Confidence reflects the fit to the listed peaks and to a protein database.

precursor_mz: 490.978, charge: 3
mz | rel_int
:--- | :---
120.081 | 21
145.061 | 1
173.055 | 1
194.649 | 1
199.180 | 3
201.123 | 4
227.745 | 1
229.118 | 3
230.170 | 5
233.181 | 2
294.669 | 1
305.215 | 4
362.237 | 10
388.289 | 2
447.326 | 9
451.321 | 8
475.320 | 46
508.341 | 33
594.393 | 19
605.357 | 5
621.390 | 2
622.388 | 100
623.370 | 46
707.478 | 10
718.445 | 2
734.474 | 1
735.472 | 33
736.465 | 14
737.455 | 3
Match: [TMTpro]-GLFIIDGK[TMTpro] (very high)
Bond coverage: 7 of 7 | Observed mass: 1469.912 Da
Ions assigned: imm. F = 120.081; int. DG-CO = 145.061; int. DG = 173.055; int. ID-CO = 201.123; int. ID = 229.118; whole tag = 305.215; b1 = 362.237; a2 = 447.326; y1 = 451.321; b2 = 475.320; y2 = 508.341; a3 = 594.393; y3-H2O = 605.357; b3 = 622.388; y3 = 623.370; a4 = 707.478; y4-H2O = 718.445; b4 = 735.472

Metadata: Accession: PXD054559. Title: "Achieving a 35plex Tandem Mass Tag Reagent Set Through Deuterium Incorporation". Biological source: Homo sapiens. Sample details: material: cells. Protein digestion was performed with trypsin. These are HCD spectra.